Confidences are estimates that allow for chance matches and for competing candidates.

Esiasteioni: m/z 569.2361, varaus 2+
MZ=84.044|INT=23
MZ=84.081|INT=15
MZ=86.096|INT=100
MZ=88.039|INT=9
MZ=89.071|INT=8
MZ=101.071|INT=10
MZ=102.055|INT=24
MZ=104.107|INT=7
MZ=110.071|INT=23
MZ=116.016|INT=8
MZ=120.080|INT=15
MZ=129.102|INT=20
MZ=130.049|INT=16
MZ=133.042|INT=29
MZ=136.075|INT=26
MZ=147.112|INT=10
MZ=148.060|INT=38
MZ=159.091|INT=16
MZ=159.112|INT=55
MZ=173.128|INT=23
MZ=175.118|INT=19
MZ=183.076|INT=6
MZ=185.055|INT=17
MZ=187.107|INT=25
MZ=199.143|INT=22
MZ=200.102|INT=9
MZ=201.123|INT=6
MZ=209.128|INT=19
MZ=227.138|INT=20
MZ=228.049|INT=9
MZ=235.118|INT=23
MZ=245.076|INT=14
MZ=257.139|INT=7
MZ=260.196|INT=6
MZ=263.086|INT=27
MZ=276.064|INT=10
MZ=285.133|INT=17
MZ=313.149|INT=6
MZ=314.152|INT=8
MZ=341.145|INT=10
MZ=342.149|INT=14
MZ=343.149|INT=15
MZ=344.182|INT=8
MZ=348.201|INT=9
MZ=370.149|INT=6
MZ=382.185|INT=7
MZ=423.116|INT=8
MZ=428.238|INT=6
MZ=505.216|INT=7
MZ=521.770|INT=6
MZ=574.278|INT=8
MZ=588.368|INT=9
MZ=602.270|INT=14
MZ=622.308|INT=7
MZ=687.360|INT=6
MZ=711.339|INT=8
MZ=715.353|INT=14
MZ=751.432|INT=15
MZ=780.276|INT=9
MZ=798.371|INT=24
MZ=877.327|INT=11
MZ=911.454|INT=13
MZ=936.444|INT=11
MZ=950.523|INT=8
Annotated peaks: 148.060 y1 +E, 263.086 y2 +D, 423.116 y3 +C[Carbamidomethyl], 348.201 b3 +IPH, 715.353 b6 +FGY, 130.049 y1-H2O, 245.076 y2-H2O, 687.360 a6, 382.185 PHF internal, 505.216 HFGY internal, 602.270 PHFGY internal, 84.044 immonium E-H2O, 86.096 immonium L/I, 88.039 immonium D, 102.055 immonium E, 110.071 immonium H, 120.080 immonium F, 133.042 immonium C(cam), 136.075 immonium Y
Assignment: IPHFGYC[Carbamidomethyl]DE - 98%
Modified residues: carbamidomethylation on C7; Formula: C51H68N12O16S; Calculated monoisotopic mass: 1136.4597 Da; Error: -1.8 ppm; Matched intensity: 41%; Bond coverage: 4 of 8; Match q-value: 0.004; Taxon: Mus musculus; Precursor neutral mass: 1136.458 Da; Specificity: one end was not made by the enzyme; Order not fixed by the main ion series: I1-H3, F4-Y6

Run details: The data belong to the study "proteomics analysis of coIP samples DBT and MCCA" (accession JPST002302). Sample from Mus musculus. Recorded for this sample: genotype: wild type; treatment: anti-DBT antibody pull-down. Proteins were cut into peptides with trypsin. Mass spectrometer: Q Exactive. Fragmentation method: HCD.